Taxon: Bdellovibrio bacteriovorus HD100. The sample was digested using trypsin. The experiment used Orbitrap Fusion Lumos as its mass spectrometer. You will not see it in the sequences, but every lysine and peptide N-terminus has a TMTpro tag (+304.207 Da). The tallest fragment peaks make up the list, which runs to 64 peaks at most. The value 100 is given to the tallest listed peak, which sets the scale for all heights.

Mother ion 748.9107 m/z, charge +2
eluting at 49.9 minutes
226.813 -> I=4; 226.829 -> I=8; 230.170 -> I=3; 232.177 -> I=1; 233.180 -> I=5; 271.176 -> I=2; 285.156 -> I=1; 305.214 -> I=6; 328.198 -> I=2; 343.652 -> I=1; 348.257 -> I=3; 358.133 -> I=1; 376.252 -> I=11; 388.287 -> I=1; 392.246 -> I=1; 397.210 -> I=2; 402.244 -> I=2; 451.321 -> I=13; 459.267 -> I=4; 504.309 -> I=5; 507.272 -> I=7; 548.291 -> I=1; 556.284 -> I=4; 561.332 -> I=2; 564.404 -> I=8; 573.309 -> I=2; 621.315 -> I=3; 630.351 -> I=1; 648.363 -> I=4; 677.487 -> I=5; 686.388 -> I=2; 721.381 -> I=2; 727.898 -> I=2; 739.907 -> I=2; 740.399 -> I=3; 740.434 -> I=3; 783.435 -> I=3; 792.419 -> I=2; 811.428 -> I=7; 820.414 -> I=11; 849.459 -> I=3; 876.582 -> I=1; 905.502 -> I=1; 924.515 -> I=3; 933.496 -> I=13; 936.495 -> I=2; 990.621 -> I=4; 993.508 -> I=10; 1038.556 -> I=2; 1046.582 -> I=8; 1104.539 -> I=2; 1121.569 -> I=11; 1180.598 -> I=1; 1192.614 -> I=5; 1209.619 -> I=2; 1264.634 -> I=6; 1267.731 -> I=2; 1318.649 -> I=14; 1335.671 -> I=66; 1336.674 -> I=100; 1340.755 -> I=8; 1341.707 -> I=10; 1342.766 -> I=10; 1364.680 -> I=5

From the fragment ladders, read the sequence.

With m/z 748.9107 and charge 2+, the precursor has a neutral mass of 1495.807 Da.

Here is the y series, read from the C-terminus and starting from water plus a proton (19.018):
y? 402.244: +383.226 = a gap, not read here
y? 459.267: +57.023 = G
y? 573.309: +114.042 = N
y? 686.388: +113.079 = L/I
y? 849.459: +163.071 = Y
y? 936.495: +87.036 = S
y? 993.508: +57.013 = G
y? 1121.569: +128.061 = Q
From the end of the y ladder to the whole peptide (MH+): 375.25 = A with the terminal +304.21

b series read N-terminus first; origin at a proton (1.007):
b1 376.252: +375.245 = A with the terminal +304.21
b2 504.309: +128.057 = Q
b3 561.332: +57.023 = G
b4 648.363: +87.031 = S
b5 811.428: +163.065 = Y
b6 924.515: +113.087 = L/I
b7 1038.556: +114.041 = N
b? 1209.619: +171.063 = a gap that may be G + N (this step gives no order)
The whole peptide (MH+ - H2O) lies 269.18 above the last b ion, matching a gap that may be L/I + R (this step gives no order)

Joining the ladders at b 1209.619 and y 402.244: 114.04 = perhaps N, or G + G

Together the steps give AQGSYLNG<114.04><269.18>, with each open stretch written as its mass. L = Leu or Ile.

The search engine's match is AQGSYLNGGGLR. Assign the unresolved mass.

114.04 Da is GG, whose residues add up to 114.043.
269.18 Da is LR, whose residues add up to 269.185.
Calculated mass 1495.807 Da; observed 1495.807 Da.

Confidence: almost certain
Fragment ions:
- 1121.57: y11
- 376.25: b1
- 993.51: y10
- 811.43: b5
- 305.21: tag ion
- 504.31: b2
- 648.36: b4
- 459.27: y5
- 556.28: y6-NH3
- 924.52: b6
- 849.46: y8
- 348.26: a1
- 783.44: a5
- 740.40: precursor-NH3++
- 573.31: y6
- 739.91: precursor-H2O++
- 1104.54: y11-NH3
- 1209.62: b10
- 1038.56: b7
- 561.33: b3
- 328.20: y3-NH3
- 936.50: y9
- 402.24: y4
- 271.18: y2-NH3
- 686.39: y7
- 630.35: b4-H2O
- 285.16: int(LNG)